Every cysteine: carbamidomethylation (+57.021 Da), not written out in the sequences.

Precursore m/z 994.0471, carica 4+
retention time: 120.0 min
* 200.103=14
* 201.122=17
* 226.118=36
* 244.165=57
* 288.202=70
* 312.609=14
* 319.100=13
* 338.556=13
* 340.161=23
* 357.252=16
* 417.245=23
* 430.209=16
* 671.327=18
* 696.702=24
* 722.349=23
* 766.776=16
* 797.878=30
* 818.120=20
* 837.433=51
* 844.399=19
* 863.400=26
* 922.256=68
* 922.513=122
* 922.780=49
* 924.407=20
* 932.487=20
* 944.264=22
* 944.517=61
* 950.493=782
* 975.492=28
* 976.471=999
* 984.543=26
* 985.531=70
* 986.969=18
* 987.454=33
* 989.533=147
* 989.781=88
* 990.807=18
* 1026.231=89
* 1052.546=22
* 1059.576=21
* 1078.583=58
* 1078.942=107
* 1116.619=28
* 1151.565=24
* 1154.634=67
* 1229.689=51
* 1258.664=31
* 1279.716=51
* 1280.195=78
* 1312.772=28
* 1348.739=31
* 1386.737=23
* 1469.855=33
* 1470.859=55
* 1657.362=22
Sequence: QASPQNLGTPGLLHPQTSPLLHSLVGQHILSVQQFTK as its M+1 isotope [0.40] / QASPQNLGTPGLLHPQTSPLLHSLVGQ[+0.9840]HILSVQQFTK [0.10]
Neutral mass: 3972.159 Da (M+1 peak)
Ion assignments for the first candidate: 200.10 b2+, 340.16 PQN internal, 722.35 b7-NH3+, 837.43 y7+, 922.26 y34++++, 922.51 y34++++ 13C, 976.47 b10-H2O+, 989.53 precursor-NH3++++, 989.78 precursor-NH3++++ 13C, 1059.58 y29+++, 1078.58 y30+++, 1116.62 y20++, 1279.72 y23++, 1386.74 b27++

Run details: organism=Homo sapiens. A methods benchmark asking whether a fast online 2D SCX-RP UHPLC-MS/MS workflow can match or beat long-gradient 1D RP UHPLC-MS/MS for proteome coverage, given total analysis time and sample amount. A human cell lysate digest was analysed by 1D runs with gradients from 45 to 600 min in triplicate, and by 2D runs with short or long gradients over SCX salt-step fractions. Experimental condition: material: cell lysate tryptic digest; method: 1D RP UHPLC-MS/MS, 180 min gradient. Digestion of the proteins employed trypsin. Precursors were fragmented using HCD.